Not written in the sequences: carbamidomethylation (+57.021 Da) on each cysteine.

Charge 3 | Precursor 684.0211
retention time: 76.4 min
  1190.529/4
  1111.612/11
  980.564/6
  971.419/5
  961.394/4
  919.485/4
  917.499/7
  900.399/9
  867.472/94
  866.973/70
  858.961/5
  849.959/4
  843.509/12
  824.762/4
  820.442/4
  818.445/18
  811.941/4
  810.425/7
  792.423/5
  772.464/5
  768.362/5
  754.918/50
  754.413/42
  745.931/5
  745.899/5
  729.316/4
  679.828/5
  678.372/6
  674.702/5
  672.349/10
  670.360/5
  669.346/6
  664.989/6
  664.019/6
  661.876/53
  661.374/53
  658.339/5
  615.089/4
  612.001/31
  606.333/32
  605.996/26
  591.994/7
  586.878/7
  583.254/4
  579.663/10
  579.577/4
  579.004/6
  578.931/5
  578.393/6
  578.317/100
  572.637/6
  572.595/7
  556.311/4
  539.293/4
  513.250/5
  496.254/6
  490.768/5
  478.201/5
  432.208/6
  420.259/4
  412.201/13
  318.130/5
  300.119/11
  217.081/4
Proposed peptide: DTTPQWPIMHAQLLGVSR (prob. 99%)
Modified residues: none
Theoretical neutral mass: 2049.0466 Da
Mass error: -2.5 ppm
Cleavages seen: 9 of 17
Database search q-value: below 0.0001
Measured neutral mass: 2049.041 Da
Residues the ladder does not order: D1-T2, P7-I8, Q12-R18
What each peak is: 217.081 is b2 | 300.119 is b3-18 | 318.130 is b3 | 412.201 is PQW internal | 513.250 is TPQW internal | 556.311 is y10^2 | 578.317 is y15^3 | 612.001 is y16^3 | 661.374 is y12^2 | 661.876 is y12^2 isotope | 729.316 is b6 | 745.899 is y13-17^2 | 754.413 is y13^2 | 754.918 is y13^2 isotope | 772.464 is y7 | 818.445 is y14^2 | 843.509 is y8 | 866.973 is y15^2 | 867.472 is y15^2 isotope | 917.499 is y16^2 | 980.564 is y9 | 1111.612 is y10 | 1190.529 is b10-17

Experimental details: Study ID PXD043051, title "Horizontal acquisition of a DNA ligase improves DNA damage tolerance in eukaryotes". Sample source (organism): Adineta vaga. Cleavage enzyme: trypsin. Mass spectrometer used: timsTOF Pro.